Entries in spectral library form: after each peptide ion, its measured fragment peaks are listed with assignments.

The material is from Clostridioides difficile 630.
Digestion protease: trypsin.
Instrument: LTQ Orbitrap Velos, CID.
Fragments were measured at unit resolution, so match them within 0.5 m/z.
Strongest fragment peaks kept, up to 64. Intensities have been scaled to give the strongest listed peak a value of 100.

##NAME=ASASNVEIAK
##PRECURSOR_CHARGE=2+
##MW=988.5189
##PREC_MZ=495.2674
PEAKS
(159.06 5) b2
(212.10 6) b3-H2O
(218.13 6) y2
(233.13 4)
(251.17 16)
(261.17 4)
(263.21 2)
(317.29 4) b4
(331.28 7) y3
(343.27 5)
(347.23 3)
(348.29 2)
(396.24 2)
(407.33 7)
(413.34 3) b5-H2O
(414.36 3)
(416.33 19) y8^2
(430.43 2)
(431.32 6) b5
(435.42 3)
(437.10 2)
(437.98 3)
(442.43 3) y4-H2O
(449.39 2)
(450.62 7)
(451.34 5)
(458.42 3)
(459.61 17)
(460.36 19) y4
(462.53 9)
(463.52 8)
(464.57 4)
(466.33 2)
(467.31 4)
(468.57 3)
(471.48 2)
(472.68 6)
(473.50 5)
(476.37 18)
(477.37 55)
(478.37 9)
(479.97 2)
(480.73 2)
(482.65 3)
(483.47 2)
(485.62 33)
(486.40 100) parent-H2O^2
(513.28 6) b6-NH3
(530.35 4) b6
(559.41 11) y5
(659.36 3) b7
(673.49 17) y6
(725.47 2)
(754.52 4) b8-H2O
(755.48 3)
(760.51 31) y7
(761.44 3) y7 13C
(772.45 8) b8
(825.49 3) b9-H2O
(826.54 2)
(831.56 44) y8
(832.54 3) y8 13C
(843.53 5) b9
(918.62 3) y9
Chance of being right: 0.99